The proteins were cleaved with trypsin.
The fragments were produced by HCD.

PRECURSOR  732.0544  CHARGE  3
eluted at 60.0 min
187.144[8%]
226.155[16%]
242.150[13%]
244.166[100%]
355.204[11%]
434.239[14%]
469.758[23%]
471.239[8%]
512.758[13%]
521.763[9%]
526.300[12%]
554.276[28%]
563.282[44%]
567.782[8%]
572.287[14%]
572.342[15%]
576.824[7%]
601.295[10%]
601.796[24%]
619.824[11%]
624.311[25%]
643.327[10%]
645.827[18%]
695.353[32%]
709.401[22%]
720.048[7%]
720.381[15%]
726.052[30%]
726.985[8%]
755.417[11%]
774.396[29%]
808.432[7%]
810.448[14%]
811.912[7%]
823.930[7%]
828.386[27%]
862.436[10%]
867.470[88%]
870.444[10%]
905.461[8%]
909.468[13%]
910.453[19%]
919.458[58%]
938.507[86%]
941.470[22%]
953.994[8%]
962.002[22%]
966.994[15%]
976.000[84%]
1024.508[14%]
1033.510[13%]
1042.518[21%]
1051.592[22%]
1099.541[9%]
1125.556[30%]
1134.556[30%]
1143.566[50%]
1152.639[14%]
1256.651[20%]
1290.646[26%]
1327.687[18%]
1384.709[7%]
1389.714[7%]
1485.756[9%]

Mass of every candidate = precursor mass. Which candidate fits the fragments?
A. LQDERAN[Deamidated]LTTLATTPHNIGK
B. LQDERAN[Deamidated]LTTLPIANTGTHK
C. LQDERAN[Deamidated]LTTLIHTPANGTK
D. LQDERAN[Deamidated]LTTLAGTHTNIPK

D; LQDERAN[Deamidated]LTTLAGTHTNIPK. b and y ion matches: 19 for A, 17 for B, 16 for C and 29 for D.

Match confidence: 90%
Fragment matches: y2 at 244.166, y5 at 572.342, y6 at 709.401, y6(2+) at 355.204, y7 at 810.448, y8 at 867.470, y8(2+) at 434.239, y9 at 938.507, y9(2+) at 469.758, y10 at 1051.592, y10(2+) at 526.300, y11 at 1152.639, y11(2+) at 576.824, b2 at 242.150, b7 at 828.386, b8 at 941.470, b8(2+) at 471.239, b9 at 1042.518, b9(2+) at 521.763, b10 at 1143.566, b10(2+) at 572.287, b11 at 1256.651, b12 at 1327.687, b13 at 1384.709, b14 at 1485.756, b15(2+) at 811.912, b16(2+) at 862.436, b17(2+) at 919.458, b18(2+) at 976.000, y2-H2O at 226.155, b5-H2O at 624.311, b6-H2O at 695.353, b9-H2O(2+) at 512.758, b10-H2O at 1125.556, b10-H2O(2+) at 563.282, b11-H2O(2+) at 619.824, b17-H2O(2+) at 910.453, b18-H2O(2+) at 966.994, p-H2O(3+) at 726.052